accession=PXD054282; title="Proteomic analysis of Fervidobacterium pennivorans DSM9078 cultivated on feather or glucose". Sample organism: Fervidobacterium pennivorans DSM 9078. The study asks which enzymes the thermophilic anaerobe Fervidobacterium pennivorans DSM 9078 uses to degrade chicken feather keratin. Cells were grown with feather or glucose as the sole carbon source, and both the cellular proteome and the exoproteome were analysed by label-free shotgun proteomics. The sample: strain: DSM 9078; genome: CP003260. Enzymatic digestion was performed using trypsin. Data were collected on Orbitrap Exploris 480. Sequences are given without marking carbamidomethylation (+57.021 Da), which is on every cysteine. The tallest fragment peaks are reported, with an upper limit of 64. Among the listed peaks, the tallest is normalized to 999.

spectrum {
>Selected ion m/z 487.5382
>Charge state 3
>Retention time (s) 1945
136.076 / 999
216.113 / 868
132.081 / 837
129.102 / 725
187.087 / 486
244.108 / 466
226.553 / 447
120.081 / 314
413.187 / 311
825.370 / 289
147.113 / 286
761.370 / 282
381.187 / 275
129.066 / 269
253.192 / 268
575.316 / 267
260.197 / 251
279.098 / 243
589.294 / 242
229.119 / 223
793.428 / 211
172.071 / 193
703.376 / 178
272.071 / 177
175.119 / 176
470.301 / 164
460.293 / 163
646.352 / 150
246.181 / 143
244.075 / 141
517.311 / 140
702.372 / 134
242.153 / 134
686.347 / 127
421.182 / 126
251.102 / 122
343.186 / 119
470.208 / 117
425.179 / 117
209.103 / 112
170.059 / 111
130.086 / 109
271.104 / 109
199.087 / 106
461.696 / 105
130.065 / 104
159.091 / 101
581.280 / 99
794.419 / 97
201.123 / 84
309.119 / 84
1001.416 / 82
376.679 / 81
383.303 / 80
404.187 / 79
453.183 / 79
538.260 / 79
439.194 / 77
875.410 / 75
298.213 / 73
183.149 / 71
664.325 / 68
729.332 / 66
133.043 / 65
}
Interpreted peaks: imm Y (136.076), imm W (159.091), a2 (216.113), b2 (244.108), y2 (271.104), y7-64^2 (381.187), y7-18^2 (404.187), y7^2 (413.187), y4 (425.179), y8-17^2 (461.696), y8^2 (470.208), y5 (581.280), y7-64 (761.370), y7 (825.370), y8-64 (875.410)
Likeliest peptide: GWYDNPM(ox)RPGHD
ID confidence: 0.98
Modifications: oxidation on M7 | Calculated mass: 1459.5939 Da | Explained intensity: 32% | Bonds covered: 6 of 11 | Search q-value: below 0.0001 | Protein match: ABC-type dipeptide transport system, periplasmic component (Ferpe_0761, H9UBI5) | Protein's organism: Fervidobacterium pennivorans | Measured neutral mass: 1459.593 Da | Specificity: one end was not made by the enzyme | Residues the ladder does not order: G1-W2, Y3-D4, P6-M7, P9-G10, H11-D12